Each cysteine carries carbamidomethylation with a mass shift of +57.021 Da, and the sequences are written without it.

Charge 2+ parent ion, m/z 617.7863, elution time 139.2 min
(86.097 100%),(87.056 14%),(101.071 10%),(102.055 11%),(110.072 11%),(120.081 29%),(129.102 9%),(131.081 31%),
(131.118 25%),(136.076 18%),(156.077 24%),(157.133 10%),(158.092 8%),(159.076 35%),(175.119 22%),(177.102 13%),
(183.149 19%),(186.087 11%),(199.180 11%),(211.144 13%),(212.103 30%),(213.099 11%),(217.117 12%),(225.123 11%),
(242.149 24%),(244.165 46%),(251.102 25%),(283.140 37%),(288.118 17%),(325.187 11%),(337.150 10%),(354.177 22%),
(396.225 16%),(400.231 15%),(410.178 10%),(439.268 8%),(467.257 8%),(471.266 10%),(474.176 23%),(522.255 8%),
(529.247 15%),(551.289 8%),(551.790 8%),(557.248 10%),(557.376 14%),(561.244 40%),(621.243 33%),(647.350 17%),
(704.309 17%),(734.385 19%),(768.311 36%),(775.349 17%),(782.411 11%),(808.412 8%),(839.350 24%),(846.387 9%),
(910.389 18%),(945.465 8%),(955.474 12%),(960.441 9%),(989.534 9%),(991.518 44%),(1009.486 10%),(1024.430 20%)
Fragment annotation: 156.077: y1; 213.099: y2; 474.176: y5; 621.243: y6; 768.311: y7; 839.350: y8; 910.389: y9; 1024.430: y10; 561.244: y11^2; 211.144: b2; 325.187: b3; 396.225: b4; 467.257: b5; 410.178: y5-64; 557.248: y6-64; 775.349: y8-64; 846.387: y9-64; 529.247: y11-64^2; 183.149: a2; 439.268: a5; 283.140: internal-PNA; 354.177: internal-PNAA; 86.097: imm. L/I; 87.056: imm. N; 110.072: imm. H; 120.081: imm. F
Possible peptides:
1. LPNAAFFGGM[Oxidation]GH | high
Formula: C56H79N15O15S
Theoretical neutral mass: 1233.5601 Da
Intensity explained: 48%
Observed mass: 1233.558 Da
Stretches of unproven order: G8-M10

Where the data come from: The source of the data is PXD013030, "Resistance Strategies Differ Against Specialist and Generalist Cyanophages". Recorded for this sample: organism: Synechococcus; treatment: cyanophage infection. Protease used: trypsin. Data were collected with HCD fragmentation on Q Exactive.